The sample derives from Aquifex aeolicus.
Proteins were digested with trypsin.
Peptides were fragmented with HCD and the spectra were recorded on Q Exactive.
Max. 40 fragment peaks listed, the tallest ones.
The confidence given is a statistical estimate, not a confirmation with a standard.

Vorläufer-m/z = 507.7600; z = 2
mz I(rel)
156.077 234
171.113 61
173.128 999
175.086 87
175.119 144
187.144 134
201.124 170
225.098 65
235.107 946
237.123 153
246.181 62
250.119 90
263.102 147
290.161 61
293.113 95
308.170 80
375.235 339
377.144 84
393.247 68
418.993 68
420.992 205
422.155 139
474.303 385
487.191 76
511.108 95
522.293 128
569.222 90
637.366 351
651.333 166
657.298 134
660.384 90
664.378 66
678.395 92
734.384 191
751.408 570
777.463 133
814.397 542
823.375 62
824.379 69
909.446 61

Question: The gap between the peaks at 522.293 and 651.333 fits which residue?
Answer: The separation is 129.040, consistent with glutamate (E) at residue mass 129.043.

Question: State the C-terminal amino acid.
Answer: Lysine, symbol K.

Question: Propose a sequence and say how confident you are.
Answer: SLYEEFVK, 0.95

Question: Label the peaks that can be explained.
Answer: 246.181 y2; 393.247 y3; 522.293 y4; 651.333 y5; 814.397 y6; 201.124 b2; 173.128 a2; 422.155 int(YEE); 569.222 int(YEEF)
Probably co-isolated: DFNYVSLR [z=2] - 175.119 y1; 263.102 b2; 375.235 y3; 377.144 b3; 474.303 y4; 637.366 y5; 751.408 y6